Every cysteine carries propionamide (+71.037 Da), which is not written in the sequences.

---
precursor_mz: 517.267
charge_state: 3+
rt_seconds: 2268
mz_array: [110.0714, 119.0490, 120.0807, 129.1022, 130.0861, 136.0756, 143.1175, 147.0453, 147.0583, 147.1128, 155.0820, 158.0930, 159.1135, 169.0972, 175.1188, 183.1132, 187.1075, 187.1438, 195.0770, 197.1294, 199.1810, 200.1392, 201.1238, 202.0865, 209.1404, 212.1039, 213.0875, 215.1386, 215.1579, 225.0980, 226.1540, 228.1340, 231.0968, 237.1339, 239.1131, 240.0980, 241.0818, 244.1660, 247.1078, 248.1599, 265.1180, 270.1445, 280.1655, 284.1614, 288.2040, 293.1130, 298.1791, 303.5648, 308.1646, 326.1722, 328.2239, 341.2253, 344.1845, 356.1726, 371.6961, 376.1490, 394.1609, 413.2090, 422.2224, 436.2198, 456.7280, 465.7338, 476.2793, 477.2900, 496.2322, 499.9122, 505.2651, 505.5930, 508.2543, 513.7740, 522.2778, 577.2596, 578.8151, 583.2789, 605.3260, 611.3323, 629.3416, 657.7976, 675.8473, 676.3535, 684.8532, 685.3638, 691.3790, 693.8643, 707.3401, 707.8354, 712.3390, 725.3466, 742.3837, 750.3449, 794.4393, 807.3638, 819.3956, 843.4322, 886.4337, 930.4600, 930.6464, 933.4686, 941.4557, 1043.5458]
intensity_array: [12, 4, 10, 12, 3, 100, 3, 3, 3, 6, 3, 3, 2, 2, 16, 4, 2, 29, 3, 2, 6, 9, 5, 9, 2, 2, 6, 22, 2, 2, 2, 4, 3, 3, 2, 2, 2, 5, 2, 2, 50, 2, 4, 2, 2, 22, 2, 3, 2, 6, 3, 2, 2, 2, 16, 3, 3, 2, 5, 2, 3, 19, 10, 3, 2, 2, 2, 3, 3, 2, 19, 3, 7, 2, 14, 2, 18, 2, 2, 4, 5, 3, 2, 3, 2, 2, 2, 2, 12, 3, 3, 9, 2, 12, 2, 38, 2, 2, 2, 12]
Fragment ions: y1 +R 175.12; y2 +I 288.20; y4 +ST 476.28; y5 +E 605.33; y6 +H 742.38; y6^2 371.70; y7 +T 843.43; y7^2 422.22; y8 +S 930.46; y8^2 465.73; y9 +I 1043.55; y9^2 522.28; y10^2 +L 578.82; y11^2 +T 629.34; y12^2 +E 693.86; b2 +YE 293.11; b3 +T 394.16; y1-17 158.09; y7-18^2 413.21; y8-18^2 456.73; y12-18^2 684.85; b3-18 376.15; a2 265.12; int. IS-18 183.11; int. TL-28 187.14; int. TL-18 197.13; int. IS 201.12; int. ET-18 213.09; int. TL 215.14; int. ET 231.10; int. TH 239.11; int. TLI 328.22; Imm-H 110.07; Imm-Y 136.08
ID: YETLISTHESTIR
Est. probability: 99%
PTMs: none
Molecular formula: C67H108N18O24
Calculated monoisotopic mass: 1548.7784 Da
Bonds covered: 11 of 12
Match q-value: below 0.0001
Precursor neutral mass: 1548.779 Da
Order taken from the database: S10-T11

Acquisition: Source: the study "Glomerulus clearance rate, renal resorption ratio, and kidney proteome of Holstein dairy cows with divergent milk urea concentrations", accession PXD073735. This one is from Bos taurus. Recorded for this sample: strain: German Holstein; material: kidney cortex and medulla; medium: total mixed ration, 15% crude protein. The protease used was trypsin. Instrument of acquisition: Q Exactive HF.